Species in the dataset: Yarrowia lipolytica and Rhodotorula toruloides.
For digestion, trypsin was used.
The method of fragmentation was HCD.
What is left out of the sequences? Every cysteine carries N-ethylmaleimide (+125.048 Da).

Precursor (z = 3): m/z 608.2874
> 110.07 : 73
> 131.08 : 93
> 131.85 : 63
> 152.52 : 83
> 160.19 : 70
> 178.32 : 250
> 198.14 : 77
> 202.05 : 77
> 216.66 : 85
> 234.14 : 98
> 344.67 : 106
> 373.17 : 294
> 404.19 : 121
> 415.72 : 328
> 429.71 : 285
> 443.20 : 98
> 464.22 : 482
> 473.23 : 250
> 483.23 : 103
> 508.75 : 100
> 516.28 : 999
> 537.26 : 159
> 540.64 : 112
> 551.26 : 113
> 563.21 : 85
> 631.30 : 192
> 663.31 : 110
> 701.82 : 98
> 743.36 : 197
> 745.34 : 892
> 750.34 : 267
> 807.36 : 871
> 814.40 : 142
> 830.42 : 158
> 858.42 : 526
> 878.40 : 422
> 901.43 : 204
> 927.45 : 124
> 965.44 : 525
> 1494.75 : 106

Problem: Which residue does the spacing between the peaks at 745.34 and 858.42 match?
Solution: Subtraction gives 113.08, which matches the residue mass of leucine or isoleucine (L/I) (113.08).

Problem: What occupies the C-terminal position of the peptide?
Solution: K, lysine.

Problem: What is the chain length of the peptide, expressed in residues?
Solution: Length: 19 residues.

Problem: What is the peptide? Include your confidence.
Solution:
1. GHHADIGGISAGSM[Oxidation]PANSK [99%]

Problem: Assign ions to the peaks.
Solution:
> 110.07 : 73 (imm(H))
> 131.08 : 93 (?)
> 131.85 : 63 (?)
> 152.52 : 83 (?)
> 160.19 : 70 (?)
> 178.32 : 250 (?)
> 198.14 : 77 (?)
> 202.05 : 77 (?)
> 216.66 : 85 (?)
> 234.14 : 98 (y2+)
> 344.67 : 106 (?)
> 373.17 : 294 (b8++)
> 404.19 : 121 (y8++)
> 415.72 : 328 (?)
> 429.71 : 285 (b9++)
> 443.20 : 98 (?)
> 464.22 : 482 (b10-H2O++)
> 473.23 : 250 (b10++)
> 483.23 : 103 (?)
> 508.75 : 100 (b11++)
> 516.28 : 999 (y5+)
> 537.26 : 159 (b12++)
> 540.64 : 112 (?)
> 551.26 : 113 (?)
> 563.21 : 85 (?)
> 631.30 : 192 (b6+)
> 663.31 : 110 (y6+)
> 701.82 : 98 (?)
> 743.36 : 197 (y8-CH4SO+)
> 745.34 : 892 (b8+)
> 750.34 : 267 (y7+)
> 807.36 : 871 (y8+)
> 814.40 : 142 (y9-CH4SO+)
> 830.42 : 158 (a9+)
> 858.42 : 526 (b9+)
> 878.40 : 422 (y9+)
> 901.43 : 204 (y10-CH4SO+)
> 927.45 : 124 (b10-H2O+)
> 965.44 : 525 (y10+)
> 1494.75 : 106 (?)

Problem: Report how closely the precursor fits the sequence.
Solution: The m/z should be 608.2882 in theory, so the error is -1.3 ppm.